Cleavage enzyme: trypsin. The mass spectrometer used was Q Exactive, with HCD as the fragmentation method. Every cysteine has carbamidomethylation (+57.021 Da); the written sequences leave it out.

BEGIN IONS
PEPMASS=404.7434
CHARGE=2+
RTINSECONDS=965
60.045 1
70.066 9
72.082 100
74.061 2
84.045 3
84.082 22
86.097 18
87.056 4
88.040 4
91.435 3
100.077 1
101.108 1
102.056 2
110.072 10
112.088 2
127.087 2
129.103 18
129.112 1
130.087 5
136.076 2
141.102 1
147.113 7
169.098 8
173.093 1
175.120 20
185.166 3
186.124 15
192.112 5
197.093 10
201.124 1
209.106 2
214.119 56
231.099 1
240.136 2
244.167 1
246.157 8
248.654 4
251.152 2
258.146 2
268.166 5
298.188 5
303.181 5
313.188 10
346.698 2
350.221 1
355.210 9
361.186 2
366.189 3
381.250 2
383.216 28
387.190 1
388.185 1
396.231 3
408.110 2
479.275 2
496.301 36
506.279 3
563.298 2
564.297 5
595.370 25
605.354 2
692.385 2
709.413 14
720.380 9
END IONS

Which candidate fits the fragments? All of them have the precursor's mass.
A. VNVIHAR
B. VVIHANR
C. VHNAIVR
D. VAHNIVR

Option: A; peptide: VNVIHAR. Matches (b and y ions) = 11 for A, 3 for B, 3 for C and 3 for D.

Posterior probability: 99%
Fragment matches:
- 175.120: y1
- 246.157: y2
- 383.216: y3
- 496.301: y4
- 248.654: y4²⁺
- 595.370: y5
- 298.188: y5²⁺
- 709.413: y6
- 355.210: y6²⁺
- 214.119: b2
- 313.188: b3
- 366.189: y3-NH3
- 479.275: y4-NH3
- 692.385: y6-NH3
- 346.698: y6-NH3²⁺
- 197.093: b2-NH3
- 186.124: a2
- 396.231: parent-NH3²⁺
- 209.106: int(HA)
- 251.152: int(IH)
- 350.221: int(VIH)
- 72.082: imm. V
- 86.097: imm. L/I
- 87.056: imm. N
- 110.072: imm. H
- 112.088: imm. R-NH3
- 129.112: imm. R